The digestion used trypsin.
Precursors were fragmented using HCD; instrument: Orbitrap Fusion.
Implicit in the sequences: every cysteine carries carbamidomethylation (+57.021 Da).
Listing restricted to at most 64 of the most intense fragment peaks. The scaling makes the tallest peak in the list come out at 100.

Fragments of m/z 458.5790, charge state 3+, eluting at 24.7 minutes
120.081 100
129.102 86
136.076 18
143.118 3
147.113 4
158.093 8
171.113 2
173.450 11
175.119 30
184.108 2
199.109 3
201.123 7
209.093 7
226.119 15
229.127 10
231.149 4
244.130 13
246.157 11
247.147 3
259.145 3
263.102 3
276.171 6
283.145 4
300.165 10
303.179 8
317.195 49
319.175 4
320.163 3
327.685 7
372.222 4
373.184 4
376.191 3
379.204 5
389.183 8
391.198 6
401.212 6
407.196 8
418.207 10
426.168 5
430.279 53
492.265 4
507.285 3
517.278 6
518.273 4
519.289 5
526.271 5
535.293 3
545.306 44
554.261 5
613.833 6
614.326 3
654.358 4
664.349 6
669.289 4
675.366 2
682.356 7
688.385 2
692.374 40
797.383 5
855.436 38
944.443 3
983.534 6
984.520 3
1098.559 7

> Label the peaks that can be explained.
| m/z | ion |
|---|---|
| 175.119 | y1 +R |
| 246.157 | y2 +A |
| 317.195 | y3 +A |
| 430.279 | y4 +I |
| 545.306 | y5 +D |
| 692.374 | y6 +F |
| 855.436 | y7 +Y |
| 983.534 | y8 +K |
| 492.265 | y8^2 |
| 1098.559 | y9 +D |
| 613.833 | y10^2 +K |
| 276.171 | b2 +FK |
| 391.198 | b3 +D |
| 519.289 | b4 +K |
| 682.356 | b5 +Y |
| 944.443 | b7 +FD |
| 158.093 | y1-NH3 |
| 229.127 | y2-NH3 |
| 300.165 | y3-NH3 |
| 259.145 | b2-NH3 |
| 373.184 | b3-H2O |
| 664.349 | b5-H2O |
| 654.358 | a5 |
| 244.130 | KD internal |
| 263.102 | FD internal |
| 372.222 | KDK internal |
| 407.196 | DKY internal |
| 426.168 | YFD internal |
| 554.261 | DKYF internal |
| 120.081 | F immonium |
| 136.076 | Y immonium |

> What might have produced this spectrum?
{"FKDKYFDIAAR": "near certain"}

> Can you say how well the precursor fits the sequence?
Against the calculated m/z of 458.5786, the error is +0.9 ppm.

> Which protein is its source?
YARHG domain-containing protein (HMPREF0397_1238, D5RDF3), residues 304 to 314.

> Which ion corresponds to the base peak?
That's F immonium at m/z 120.081, in other words the immonium ion of phenylalanine.